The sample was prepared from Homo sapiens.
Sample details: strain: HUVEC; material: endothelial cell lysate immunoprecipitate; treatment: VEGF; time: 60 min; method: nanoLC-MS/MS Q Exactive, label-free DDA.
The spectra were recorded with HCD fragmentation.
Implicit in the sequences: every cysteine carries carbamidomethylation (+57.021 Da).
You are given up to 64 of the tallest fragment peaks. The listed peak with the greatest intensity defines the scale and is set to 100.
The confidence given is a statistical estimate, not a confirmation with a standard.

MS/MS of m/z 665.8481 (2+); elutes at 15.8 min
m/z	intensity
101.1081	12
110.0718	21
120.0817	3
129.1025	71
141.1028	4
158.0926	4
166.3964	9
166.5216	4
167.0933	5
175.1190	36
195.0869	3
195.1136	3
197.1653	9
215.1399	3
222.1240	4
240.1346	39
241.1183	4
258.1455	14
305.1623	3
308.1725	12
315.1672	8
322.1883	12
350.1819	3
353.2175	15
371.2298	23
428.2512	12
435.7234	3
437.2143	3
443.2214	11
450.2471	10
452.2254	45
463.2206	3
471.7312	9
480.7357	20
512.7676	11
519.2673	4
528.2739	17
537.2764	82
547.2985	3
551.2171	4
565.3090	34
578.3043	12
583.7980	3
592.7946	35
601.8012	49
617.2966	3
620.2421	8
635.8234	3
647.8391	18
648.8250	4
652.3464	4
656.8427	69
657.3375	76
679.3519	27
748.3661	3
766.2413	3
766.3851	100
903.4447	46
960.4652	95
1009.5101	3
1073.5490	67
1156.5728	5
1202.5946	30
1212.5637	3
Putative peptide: KELGHSTQQFR
Match confidence: high
Lower-ranked matches: none close
Modifications: none
Precursor mass error: +2.0 ppm
Matched intensity: 85%
Cleavages seen: 10 of 10
Source protein: Breast cancer anti-estrogen resistance protein 1 (BCAR1, P56945)
Organism: Homo sapiens
Precursor neutral mass: 1329.682 Da
Explained peaks: 175.1190 is y1 +R, 322.1883 is y2 +F, 450.2471 is y3 +Q, 578.3043 is y4 +Q, 679.3519 is y5 +T, 766.3851 is y6 +S, 903.4447 is y7 +H, 452.2254 is y7^2+, 960.4652 is y8 +G, 480.7357 is y8^2+, 1073.5490 is y9 +L, 537.2764 is y9^2+, 1202.5946 is y10 +E, 601.8012 is y10^2+, 258.1455 is b2 +KE, 371.2298 is b3 +L, 428.2512 is b4 +G, 565.3090 is b5 +H, 652.3464 is b6 +S, 1009.5101 is b9 +TQQ, 1156.5728 is b10 +F, 158.0926 is y1-17, 305.1623 is y2-17, 443.2214 is y7-18^2+, 471.7312 is y8-18^2+, 528.2739 is y9-18^2+, 592.7946 is y10-18^2+, 240.1346 is b2-18, 241.1183 is b2-17, 353.2175 is b3-18, 547.2985 is b5-18, 101.1081 is a1, 656.8427 is parent-18^2+, 657.3375 is parent-17^2+, 167.0933 is internal GH-28, 195.0869 is internal GH, 308.1725 is internal LGH, 437.2143 is internal ELGH, 110.0718 is imm. H, 120.0817 is imm. F